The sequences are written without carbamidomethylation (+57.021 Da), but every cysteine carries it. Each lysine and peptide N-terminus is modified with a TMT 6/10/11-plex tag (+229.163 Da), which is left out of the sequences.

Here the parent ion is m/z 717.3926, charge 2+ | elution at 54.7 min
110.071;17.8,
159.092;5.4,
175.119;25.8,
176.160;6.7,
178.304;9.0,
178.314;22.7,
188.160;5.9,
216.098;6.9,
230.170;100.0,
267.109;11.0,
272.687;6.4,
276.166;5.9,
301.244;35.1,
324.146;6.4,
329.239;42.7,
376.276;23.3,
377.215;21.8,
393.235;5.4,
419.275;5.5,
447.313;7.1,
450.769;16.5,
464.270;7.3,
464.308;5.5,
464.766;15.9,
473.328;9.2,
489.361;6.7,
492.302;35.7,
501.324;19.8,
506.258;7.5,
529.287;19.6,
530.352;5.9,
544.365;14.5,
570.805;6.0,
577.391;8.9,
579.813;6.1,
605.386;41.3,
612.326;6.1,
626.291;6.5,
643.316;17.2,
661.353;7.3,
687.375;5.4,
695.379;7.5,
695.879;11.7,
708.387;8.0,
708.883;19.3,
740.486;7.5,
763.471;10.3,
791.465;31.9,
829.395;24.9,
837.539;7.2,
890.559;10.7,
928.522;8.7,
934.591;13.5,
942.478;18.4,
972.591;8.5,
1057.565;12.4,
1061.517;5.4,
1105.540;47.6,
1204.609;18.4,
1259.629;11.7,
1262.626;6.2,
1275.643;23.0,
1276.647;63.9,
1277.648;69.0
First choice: VYLWHETTR (very strong)
Calculated monoisotopic mass: 1432.7666 Da
Explained intensity: 57%
Backbone bonds with an ion: 8 of 8
Protein: Photosystem I iron-sulfur center (psaC, P62090)
Position in protein: 67-75
Species: Arabidopsis thaliana
Neutral mass: 1432.771 Da
Stretches of unproven order: none
Fragment annotation:
110.071;17.8 [imm(H)],
159.092;5.4 [imm(W)],
175.119;25.8 [y1],
176.160;6.7 [n/a],
178.304;9.0 [n/a],
178.314;22.7 [n/a],
188.160;5.9 [n/a],
216.098;6.9 [n/a],
230.170;100.0 [cleaved tag],
267.109;11.0 [internal HE],
272.687;6.4 [n/a],
276.166;5.9 [y2],
301.244;35.1 [a1],
324.146;6.4 [internal WH],
329.239;42.7 [b1],
376.276;23.3 [n/a],
377.215;21.8 [y3],
393.235;5.4 [n/a],
419.275;5.5 [n/a],
447.313;7.1 [n/a],
450.769;16.5 [n/a],
464.270;7.3 [n/a],
464.308;5.5 [a2],
464.766;15.9 [b5^2],
473.328;9.2 [n/a],
489.361;6.7 [n/a],
492.302;35.7 [b2],
501.324;19.8 [n/a],
506.258;7.5 [y4],
529.287;19.6 [b6^2],
530.352;5.9 [n/a],
544.365;14.5 [n/a],
570.805;6.0 [b7-H2O^2],
577.391;8.9 [a3],
579.813;6.1 [b7^2],
605.386;41.3 [b3],
612.326;6.1 [n/a],
626.291;6.5 [y5-NH3],
643.316;17.2 [y5],
661.353;7.3 [n/a],
687.375;5.4 [n/a],
695.379;7.5 [n/a],
695.879;11.7 [n/a],
708.387;8.0 [prec-H2O^2],
708.883;19.3 [prec-NH3^2],
740.486;7.5 [n/a],
763.471;10.3 [a4],
791.465;31.9 [b4],
829.395;24.9 [y6],
837.539;7.2 [n/a],
890.559;10.7 [n/a],
928.522;8.7 [b5],
934.591;13.5 [n/a],
942.478;18.4 [y7],
972.591;8.5 [n/a],
1057.565;12.4 [b6],
1061.517;5.4 [n/a],
1105.540;47.6 [y8],
1204.609;18.4 [n/a],
1259.629;11.7 [n/a],
1262.626;6.2 [n/a],
1275.643;23.0 [n/a],
1276.647;63.9 [n/a],
1277.648;69.0 [n/a]

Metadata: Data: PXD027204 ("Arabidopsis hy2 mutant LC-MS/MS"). The analysed material came from Arabidopsis thaliana. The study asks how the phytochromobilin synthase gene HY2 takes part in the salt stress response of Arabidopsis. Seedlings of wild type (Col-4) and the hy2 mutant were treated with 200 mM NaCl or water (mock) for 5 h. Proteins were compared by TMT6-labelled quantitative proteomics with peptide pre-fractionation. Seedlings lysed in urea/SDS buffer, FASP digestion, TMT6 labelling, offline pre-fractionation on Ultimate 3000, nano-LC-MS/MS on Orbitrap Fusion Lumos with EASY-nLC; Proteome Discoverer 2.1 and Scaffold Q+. Conditions of this sample: strain: Col-4; material: seedlings; genotype: wild type; medium: half-strength Murashige and Skoog, 1% sucrose, agar; fraction: 5. The digesting enzyme was trypsin. Spectra were recorded on Orbitrap Fusion Lumos using HCD fragmentation.